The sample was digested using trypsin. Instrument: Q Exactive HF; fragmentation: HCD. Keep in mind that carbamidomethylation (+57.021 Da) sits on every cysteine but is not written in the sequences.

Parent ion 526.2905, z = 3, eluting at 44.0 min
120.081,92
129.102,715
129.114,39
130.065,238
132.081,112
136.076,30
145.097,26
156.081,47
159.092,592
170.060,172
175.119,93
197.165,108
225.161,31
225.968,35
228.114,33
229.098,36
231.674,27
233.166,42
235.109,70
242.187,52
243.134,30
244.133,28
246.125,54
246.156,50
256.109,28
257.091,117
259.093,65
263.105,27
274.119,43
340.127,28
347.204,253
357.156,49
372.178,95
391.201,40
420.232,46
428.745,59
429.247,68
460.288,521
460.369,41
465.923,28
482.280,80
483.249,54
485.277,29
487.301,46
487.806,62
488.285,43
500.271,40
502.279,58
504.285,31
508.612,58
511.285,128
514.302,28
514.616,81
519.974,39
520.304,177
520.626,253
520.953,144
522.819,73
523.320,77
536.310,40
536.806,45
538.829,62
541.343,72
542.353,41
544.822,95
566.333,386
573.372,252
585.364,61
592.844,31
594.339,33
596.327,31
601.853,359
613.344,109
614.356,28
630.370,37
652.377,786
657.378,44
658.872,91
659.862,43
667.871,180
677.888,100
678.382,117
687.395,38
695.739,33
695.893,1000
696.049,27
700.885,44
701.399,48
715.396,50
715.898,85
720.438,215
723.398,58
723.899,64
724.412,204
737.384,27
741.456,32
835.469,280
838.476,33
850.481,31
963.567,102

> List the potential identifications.
1. WSTASAYLRPVLGR	0.99

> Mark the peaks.
imm R 129.114
imm Y 136.076
imm W 159.092
y1 175.119
a2 246.125
b2-H2O 256.109
b2 274.119
b3-H2O 357.156
y8 2+ 487.301
y9-NH3 2+ 514.302
y9 2+ 522.819
y9 2+ M+1 523.320
y5 541.343
y10 2+ 566.333
y11-H2O 2+ 592.844
y11 2+ 601.853
y12 2+ 652.377
y13 2+ 695.893
Probable second peptide in the scan: KIEEIKDFLLTAR/3 at m/z 525.97, with b2 242.187, y2 246.156, y3 347.204, y4 460.288, b4 500.271, y5 573.372, y6 720.438, y7 835.469, y8 963.567